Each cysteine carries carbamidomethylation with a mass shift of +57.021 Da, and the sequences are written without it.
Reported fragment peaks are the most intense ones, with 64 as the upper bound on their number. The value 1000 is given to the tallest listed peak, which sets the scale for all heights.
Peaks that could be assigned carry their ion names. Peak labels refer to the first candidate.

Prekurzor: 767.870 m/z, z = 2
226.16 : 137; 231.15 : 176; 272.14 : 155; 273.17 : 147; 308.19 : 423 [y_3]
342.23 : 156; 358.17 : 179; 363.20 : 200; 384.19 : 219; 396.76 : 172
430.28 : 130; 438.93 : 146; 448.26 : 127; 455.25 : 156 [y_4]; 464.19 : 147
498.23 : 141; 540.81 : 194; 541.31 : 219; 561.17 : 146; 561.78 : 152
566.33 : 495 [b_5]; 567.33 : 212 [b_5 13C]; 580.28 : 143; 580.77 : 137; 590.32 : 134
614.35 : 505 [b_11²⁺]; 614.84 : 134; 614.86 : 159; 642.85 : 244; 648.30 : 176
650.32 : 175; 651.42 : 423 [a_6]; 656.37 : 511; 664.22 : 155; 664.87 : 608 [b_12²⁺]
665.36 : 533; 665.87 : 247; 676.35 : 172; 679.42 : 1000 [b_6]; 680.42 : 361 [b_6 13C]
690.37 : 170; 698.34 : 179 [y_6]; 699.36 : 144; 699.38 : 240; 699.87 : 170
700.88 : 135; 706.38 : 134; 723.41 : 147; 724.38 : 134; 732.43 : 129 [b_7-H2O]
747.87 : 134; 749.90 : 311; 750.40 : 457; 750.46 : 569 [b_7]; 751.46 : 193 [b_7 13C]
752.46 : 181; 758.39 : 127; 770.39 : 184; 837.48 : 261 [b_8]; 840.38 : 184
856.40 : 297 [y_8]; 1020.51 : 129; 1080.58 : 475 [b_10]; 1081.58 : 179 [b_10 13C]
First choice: HSIDLIASENFTST
How sure: firm
Next best: none found
Monoisotopic mass: 1533.7311 Da
Bonds covered: 7 of 13
Termini: one end was not made by the enzyme
Stretches of unproven order: H1-L5, E9-N10, S13-T14

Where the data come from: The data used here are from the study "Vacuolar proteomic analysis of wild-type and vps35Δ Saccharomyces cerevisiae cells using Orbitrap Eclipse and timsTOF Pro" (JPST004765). Taxonomy: Saccharomyces cerevisiae. Label-free proteomics of vacuoles isolated from wild-type and vps35Δ (retromer-deficient) Saccharomyces cerevisiae BY4741 cells harvested at stationary phase. The aim is to identify retromer cargoes that accumulate on vacuoles when retromer fails and that promote vacuolar membrane curvature linked to lipid droplet degradation. Sample details: strain: BY4741; material: isolated vacuoles; genotype: wild type; time: stationary phase. The enzyme used for digestion was trypsin. Fragment tolerance: 0.5 m/z.